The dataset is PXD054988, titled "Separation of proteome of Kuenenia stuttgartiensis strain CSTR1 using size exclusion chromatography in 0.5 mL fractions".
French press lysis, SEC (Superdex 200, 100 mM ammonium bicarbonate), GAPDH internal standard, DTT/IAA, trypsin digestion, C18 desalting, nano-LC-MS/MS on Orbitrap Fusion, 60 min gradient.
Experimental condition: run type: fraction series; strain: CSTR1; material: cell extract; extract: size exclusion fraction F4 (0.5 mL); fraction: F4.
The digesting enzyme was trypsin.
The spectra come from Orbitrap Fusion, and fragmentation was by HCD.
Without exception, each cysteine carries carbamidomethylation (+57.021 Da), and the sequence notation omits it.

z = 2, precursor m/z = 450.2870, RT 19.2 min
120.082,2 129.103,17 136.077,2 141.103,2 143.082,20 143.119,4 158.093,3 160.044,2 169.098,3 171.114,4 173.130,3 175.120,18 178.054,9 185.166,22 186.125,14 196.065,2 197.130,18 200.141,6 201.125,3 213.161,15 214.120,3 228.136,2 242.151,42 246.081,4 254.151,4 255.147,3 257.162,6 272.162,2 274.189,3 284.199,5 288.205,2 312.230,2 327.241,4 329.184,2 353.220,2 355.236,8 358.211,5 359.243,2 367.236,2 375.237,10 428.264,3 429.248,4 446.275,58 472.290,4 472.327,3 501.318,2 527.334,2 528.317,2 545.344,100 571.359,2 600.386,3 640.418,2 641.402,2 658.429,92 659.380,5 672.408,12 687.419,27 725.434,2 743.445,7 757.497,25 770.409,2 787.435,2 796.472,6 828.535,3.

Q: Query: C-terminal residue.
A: Arginine, i.e. R.

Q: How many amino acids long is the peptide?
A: Peptide length = 9 residues.

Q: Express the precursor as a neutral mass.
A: 898.559 Da, which is the difference m/z − 1.00728 multiplied by 2.

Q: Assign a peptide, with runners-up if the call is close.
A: AAVLVATVR
Probability correct: 99%
Next best: none

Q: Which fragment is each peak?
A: y1 175.120 | y2 274.189 | y3 375.237 | y4 446.275 | y5 545.344 | y6 658.429 | y7 757.497 | y8 828.535 | b2 143.082 | b3 242.151 | b4 355.236 | y1-NH3 158.093 | y2-NH3 257.162 | y3-NH3 358.211 | y4-H2O 428.264 | y4-NH3 429.248 | y5-H2O 527.334 | y5-NH3 528.317 | y6-H2O 640.418 | y6-NH3 641.402 | a4 327.241 | int. AV-CO 143.119 | int. AV 171.114 | int. TV-CO 173.130 | int. VL-CO 185.166 | int. TV 201.125 | int. VL 213.161 | int. VAT-H2O 254.151 | int. VAT 272.162 | int. AVL 284.199 | int. VLV 312.230

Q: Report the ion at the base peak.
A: What appears at m/z 545.344 is y5, namely the last 5 residues (VATVR), charge 1+.

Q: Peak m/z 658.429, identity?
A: The peak at m/z 658.429 belongs to y6, i.e. the last 6 residues (LVATVR), charge 1+.